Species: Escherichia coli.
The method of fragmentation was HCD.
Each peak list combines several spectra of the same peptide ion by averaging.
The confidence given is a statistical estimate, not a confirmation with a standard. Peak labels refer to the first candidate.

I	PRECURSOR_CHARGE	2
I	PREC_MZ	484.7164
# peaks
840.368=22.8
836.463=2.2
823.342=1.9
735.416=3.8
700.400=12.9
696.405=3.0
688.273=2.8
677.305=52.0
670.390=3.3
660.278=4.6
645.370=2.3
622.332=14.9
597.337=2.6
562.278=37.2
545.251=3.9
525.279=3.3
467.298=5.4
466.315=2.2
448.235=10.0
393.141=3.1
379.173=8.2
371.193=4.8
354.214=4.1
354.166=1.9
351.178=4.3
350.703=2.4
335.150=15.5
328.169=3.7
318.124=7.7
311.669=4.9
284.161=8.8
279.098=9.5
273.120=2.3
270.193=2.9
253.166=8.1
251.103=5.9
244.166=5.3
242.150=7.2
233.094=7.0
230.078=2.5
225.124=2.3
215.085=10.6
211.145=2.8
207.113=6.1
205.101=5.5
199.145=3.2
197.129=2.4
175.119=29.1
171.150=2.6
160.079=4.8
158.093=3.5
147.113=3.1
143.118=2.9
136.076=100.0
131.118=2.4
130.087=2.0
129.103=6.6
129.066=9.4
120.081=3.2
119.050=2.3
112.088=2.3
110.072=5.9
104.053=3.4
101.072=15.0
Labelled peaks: y1 at 175.119 | y2 at 335.150 | y3 at 448.235 | y4 at 562.278 | y5 at 677.305 | y6 at 840.368 | b2 at 129.066 | y1-NH3 at 158.093 | y2-NH3 at 318.124 | y4-NH3 at 545.251 | y5-NH3 at 660.278 | y6-NH3 at 823.342 | a2 at 101.072 | internal DN at 230.078 | internal YD-CO at 251.103 | internal YD at 279.098 | internal YDN at 393.141 | Imm-R-NH3 at 112.088 | Imm-Y at 136.076
Best candidate: GAYDNIC[Carbamidomethyl]R
Chance of being right: 99%
Mods: carbamidomethylation on C7
Cleavages seen: 6 of 7